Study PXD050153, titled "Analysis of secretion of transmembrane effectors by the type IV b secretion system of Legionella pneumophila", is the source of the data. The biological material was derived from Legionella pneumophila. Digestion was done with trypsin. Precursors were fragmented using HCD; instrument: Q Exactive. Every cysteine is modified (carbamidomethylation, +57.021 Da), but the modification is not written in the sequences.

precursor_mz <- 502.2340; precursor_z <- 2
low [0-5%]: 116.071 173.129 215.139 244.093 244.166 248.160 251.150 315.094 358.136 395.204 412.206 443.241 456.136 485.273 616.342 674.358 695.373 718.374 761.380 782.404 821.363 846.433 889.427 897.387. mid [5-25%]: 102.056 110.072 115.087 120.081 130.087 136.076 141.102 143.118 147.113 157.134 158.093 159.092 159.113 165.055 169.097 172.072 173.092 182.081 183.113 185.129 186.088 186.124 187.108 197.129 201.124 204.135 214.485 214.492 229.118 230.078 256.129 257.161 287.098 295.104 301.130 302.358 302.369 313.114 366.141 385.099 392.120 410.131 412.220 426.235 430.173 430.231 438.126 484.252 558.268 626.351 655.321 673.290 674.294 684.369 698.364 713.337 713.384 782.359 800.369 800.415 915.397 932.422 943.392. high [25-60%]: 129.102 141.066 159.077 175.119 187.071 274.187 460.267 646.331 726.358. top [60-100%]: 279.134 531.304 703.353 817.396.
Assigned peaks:
175.119,y1+ +R
274.187,y2+ +V
460.267,y3+ +W
531.304,y4+ +A
646.331,y5+ +D
703.353,y6+ +G
817.396,y7+ +N
932.422,y8+ +D
187.071,b2+ +AD
358.136,b4+ +NG
158.093,y1-NH3+
257.161,y2-NH3+
443.241,y3-NH3+
800.369,y7-NH3+
915.397,y8-NH3+
456.136,b5-NH3+
159.077,a2+
172.072,int. NG
230.078,int. DN
244.093,int. GDA
287.098,int. DNG
430.173,int. GDAW
159.092,immonium W
Sequence: ADNGDAWVR
Certainty: confident, 99%
Modifications: none
Error: +1.5 ppm
Matched intensity: 46%
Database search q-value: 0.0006
Source protein: Chaperone protein DnaK (dnaK, O32482)
Residues: 96-104
Measured neutral mass: 1002.453 Da
Stretches of unproven order: none